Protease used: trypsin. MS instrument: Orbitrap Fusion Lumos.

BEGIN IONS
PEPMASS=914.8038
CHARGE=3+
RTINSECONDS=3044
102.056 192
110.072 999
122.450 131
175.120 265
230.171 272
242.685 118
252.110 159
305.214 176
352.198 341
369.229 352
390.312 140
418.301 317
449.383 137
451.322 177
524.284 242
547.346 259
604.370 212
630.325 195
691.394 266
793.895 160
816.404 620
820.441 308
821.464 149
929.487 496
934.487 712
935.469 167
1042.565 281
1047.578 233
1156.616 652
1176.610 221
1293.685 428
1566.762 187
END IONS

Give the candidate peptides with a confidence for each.
[TMTpro]-LEGSENLEC[Carbamidomethyl]LHNLIWSSSPPR
Assignment confidence: almost certain

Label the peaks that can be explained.
E immonium = 102.056, H immonium = 110.072, y1 = 175.120, int HN = 252.110, cleaved tag = 305.214, y3-NH3 = 352.198, y3 = 369.229, a1 = 390.312, b1 = 418.301, b2 = 547.346, b3 = 604.370, y6 = 630.325, b4 = 691.394, b11 2+ = 793.895, y7 = 816.404, b5 = 820.441, y8 = 929.487, b6 = 934.487, y9 = 1042.565, b7 = 1047.578, y10 = 1156.616, b8 = 1176.610, y11 = 1293.685, y13 = 1566.762

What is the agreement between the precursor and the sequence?
theoretical_mz=914.7995; error=+4.7 ppm.